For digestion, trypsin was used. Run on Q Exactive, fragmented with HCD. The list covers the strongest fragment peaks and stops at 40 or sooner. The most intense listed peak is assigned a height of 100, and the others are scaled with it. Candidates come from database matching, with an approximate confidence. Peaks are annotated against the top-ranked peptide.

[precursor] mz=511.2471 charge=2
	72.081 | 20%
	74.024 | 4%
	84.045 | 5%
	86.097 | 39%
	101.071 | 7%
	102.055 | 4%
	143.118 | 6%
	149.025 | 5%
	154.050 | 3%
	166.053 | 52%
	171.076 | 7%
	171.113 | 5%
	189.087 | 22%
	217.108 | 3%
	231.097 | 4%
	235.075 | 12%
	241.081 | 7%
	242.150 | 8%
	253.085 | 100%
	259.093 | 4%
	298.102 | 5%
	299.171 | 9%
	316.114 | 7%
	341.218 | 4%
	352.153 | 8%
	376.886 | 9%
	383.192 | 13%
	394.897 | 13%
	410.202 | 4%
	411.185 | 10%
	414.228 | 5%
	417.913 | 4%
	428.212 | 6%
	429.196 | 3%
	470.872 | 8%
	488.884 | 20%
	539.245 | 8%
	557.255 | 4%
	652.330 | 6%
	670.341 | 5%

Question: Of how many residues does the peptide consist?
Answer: 9 amino acid residues.

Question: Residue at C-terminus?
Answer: Methionine (M).

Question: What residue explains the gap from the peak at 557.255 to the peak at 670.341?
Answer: The residue matching the gap of 113.086 is leucine or isoleucine (L/I), residue mass 113.084.

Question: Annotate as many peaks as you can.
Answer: {"166.053": "y1 +M(ox)", "253.085": "y2 +S", "352.153": "y3 +V", "259.093": "b2 +EE", "316.114": "b3 +G", "429.196": "b4 +L", "557.255": "b5 +Q", "670.341": "b6 +L", "189.087": "y2-CH4SO", "235.075": "y2-H2O", "241.081": "b2-H2O", "298.102": "b3-H2O", "411.185": "b4-H2O", "539.245": "b5-H2O", "652.330": "b6-H2O", "102.055": "a1", "231.097": "a2", "143.118": "int. GL-CO", "171.113": "int. GL", "242.150": "int. LQ", "299.171": "int. GLQ", "341.218": "int. QLV", "428.212": "int. EGLQ", "72.081": "imm. V", "84.045": "imm. E-H2O", "86.097": "imm. L/I", "101.071": "imm. Q"}

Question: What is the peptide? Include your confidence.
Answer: {"EEGLQLVSM(ox)": "99%"}